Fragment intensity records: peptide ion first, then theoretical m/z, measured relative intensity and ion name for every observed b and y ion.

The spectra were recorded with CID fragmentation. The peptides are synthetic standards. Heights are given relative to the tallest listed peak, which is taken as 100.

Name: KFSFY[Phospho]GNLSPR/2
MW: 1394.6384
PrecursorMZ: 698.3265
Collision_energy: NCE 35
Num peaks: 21
272.172 21 y2
276.171 24 b2
359.204 31 y3
363.203 5 b3
472.288 6 y4
510.271 4 b4
517.229 9 y8²⁺
560.745 5 y9²⁺
586.331 4 y5
634.279 27 y10²⁺
643.352 20 y6
753.301 4 b5
810.322 1 b6
886.382 23 y7
924.365 4 b7
1033.450 35 y8
1037.449 20 b8
1120.482 100 y9
1124.481 13 b9
1221.534 3 b10
1267.551 38 y10

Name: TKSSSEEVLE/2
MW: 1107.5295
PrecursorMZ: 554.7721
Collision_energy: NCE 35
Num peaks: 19
230.150 9 b2
261.145 41 y2
317.182 1 b3
360.213 5 y3
375.169 2 b7²⁺
404.214 6 b4
424.703 15 b8²⁺
481.245 30 b9²⁺
489.255 13 y4
491.246 7 b5
504.248 2 y9²⁺
618.298 3 y5
620.289 17 b6
705.330 5 y6
749.331 19 b7
792.362 1 y7
848.400 95 b8
879.394 18 y8
961.484 100 b9

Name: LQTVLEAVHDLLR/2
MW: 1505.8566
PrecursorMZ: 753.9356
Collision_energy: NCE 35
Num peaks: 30
242.150 9 b2
288.203 5 y2
343.198 10 b3
376.724 12 y6²⁺
401.287 29 y3
412.243 3 y7²⁺
442.266 8 b4
476.764 4 y8²⁺
496.282 13 b9²⁺
516.314 33 y4
533.306 6 y9²⁺
553.796 5 b10²⁺
555.350 6 b5
582.840 9 y10²⁺
610.338 3 b11²⁺
633.364 80 y11²⁺
653.373 93 y5
666.880 15 b12²⁺
684.393 8 b6
697.394 25 y12²⁺
823.478 69 y7
854.498 6 b8
952.521 83 y8
991.557 21 b9
1065.605 100 y9
1106.584 24 b10
1164.674 27 y10
1219.668 7 b11
1265.721 60 y11
1332.752 13 b12

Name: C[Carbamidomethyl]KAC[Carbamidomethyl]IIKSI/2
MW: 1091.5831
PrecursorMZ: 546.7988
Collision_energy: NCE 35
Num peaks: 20
219.134 14 y2
260.604 2 b4²⁺
289.133 7 b2
317.146 1 b5²⁺
347.229 19 y3
360.170 20 b3
367.217 4 y6²⁺
373.688 2 b6²⁺
437.736 5 b7²⁺
460.313 11 y4
466.784 6 y8²⁺
481.252 100 b8²⁺
520.201 10 b4
573.397 2 y5
633.285 13 b5
733.428 6 y6
746.369 51 b6
804.465 13 y7
874.464 23 b7
961.496 2 b8

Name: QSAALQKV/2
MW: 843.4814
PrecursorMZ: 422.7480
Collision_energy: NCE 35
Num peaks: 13
216.098 3 b2
246.181 18 y2
287.135 7 b3
358.172 30 b4
364.208 100 b7²⁺
374.240 15 y3
471.256 15 b5
487.324 18 y4
558.361 16 y5
599.315 24 b6
629.398 5 y6
716.430 14 y7
727.410 53 b7

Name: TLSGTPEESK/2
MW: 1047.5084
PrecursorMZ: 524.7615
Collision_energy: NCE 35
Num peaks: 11
215.139 24 b2
234.145 1 y2
302.171 3 b3
417.696 2 y8²⁺
460.240 5 b5
474.238 1 y9²⁺
589.283 13 y5
690.330 2 y6
747.352 9 y7
815.378 2 b8
834.384 100 y8

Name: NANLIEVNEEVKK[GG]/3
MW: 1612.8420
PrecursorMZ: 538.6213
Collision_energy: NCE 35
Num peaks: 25
186.087 16 b2
244.663 2 y3²⁺
261.156 9 y1
300.130 9 b3
373.706 4 y5²⁺
389.251 17 y2
413.214 28 b4
430.727 18 y6²⁺
480.261 17 y7²⁺
488.319 21 y3
526.298 36 b5
544.783 6 y8²⁺
601.325 59 y9²⁺
617.362 20 y4
655.341 11 b6
657.867 30 y10²⁺
714.888 100 y11²⁺
746.404 18 y5
750.407 20 y12²⁺
754.409 5 b7
860.447 10 y6
868.452 1 b8
959.516 2 y7
1088.558 2 y8
1126.537 1 b10

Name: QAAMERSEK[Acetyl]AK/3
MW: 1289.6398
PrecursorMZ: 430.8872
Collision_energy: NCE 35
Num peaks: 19
147.113 2 y1
200.103 2 b2
218.150 1 y2
302.669 1 y5²⁺
344.166 1 b6²⁺
380.719 34 y6²⁺
387.682 2 b7²⁺
388.255 10 y3
402.181 1 b4
445.241 100 y7²⁺
452.203 3 b8²⁺
510.761 31 y8²⁺
517.298 6 y4
531.223 1 b5
537.256 3 b9²⁺
546.279 53 y9²⁺
572.774 15 b10²⁺
581.798 6 y10²⁺
604.330 6 y5

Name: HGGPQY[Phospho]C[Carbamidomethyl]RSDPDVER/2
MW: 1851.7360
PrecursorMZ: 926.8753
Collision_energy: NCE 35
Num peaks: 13
403.230 21 y3
615.310 93 y5
730.337 1 y6
801.324 2 y12²⁺
817.369 1 y7
829.835 29 y13²⁺
839.819 2 b14²⁺
858.346 13 y14²⁺
880.281 1 b7
1133.500 2 y9
1238.441 100 b10
1450.521 11 b12
1678.632 3 b14

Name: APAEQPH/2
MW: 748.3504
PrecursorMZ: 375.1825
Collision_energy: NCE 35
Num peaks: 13
156.077 6 y1
169.097 12 b2
240.134 8 b3
253.130 6 y2
255.619 1 y4²⁺
291.138 6 y5²⁺
339.664 100 y6²⁺
369.177 22 b4
497.235 3 b5
510.231 7 y4
581.268 36 y5
594.288 1 b6
678.321 3 y6

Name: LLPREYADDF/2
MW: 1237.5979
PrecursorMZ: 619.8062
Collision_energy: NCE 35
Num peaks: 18
227.175 16 b2
281.113 8 y2
396.140 4 y3
458.196 2 y7²⁺
467.177 7 y4
479.753 3 b8²⁺
480.329 4 b4
506.722 100 y8²⁺
537.267 25 b9²⁺
563.264 25 y9²⁺
609.372 4 b5
630.241 2 y5
759.283 4 y6
772.435 12 b6
843.472 17 b7
958.499 16 b8
1012.437 82 y8
1073.526 11 b9

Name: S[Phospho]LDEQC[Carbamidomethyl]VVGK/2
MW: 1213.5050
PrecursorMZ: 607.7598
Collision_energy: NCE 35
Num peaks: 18
204.134 85 y2
281.090 24 b2
303.203 100 y3
345.684 4 y6²⁺
396.117 15 b3
402.271 20 y4
410.205 4 y7²⁺
467.719 16 y8²⁺
525.159 23 b4
562.302 70 y5
653.218 12 b5
690.360 41 y6
813.248 11 b6
819.403 51 y7
912.317 34 b7
934.430 58 y8
1011.385 26 b8
1068.407 3 b9

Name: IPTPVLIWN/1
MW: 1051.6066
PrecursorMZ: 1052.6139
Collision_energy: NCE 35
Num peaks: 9
432.224 1 y3
508.313 30 b5
545.308 1 y4
621.397 79 b6
734.481 99 b7
741.429 46 y6
842.477 10 y7
920.560 100 b8
939.530 11 y8

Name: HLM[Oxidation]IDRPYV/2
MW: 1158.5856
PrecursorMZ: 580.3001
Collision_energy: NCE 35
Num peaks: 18
251.150 78 b2
281.150 4 y2
378.202 13 y3
381.711 3 y6²⁺
391.703 5 b6²⁺
398.186 6 b3
440.229 2 b7²⁺
455.229 3 y7²⁺
511.270 19 b4
521.761 52 b8²⁺
534.303 43 y4
626.297 18 b5
649.330 20 y5
762.414 42 y6
782.398 17 b6
879.451 2 b7
909.450 100 y7
1022.534 26 y8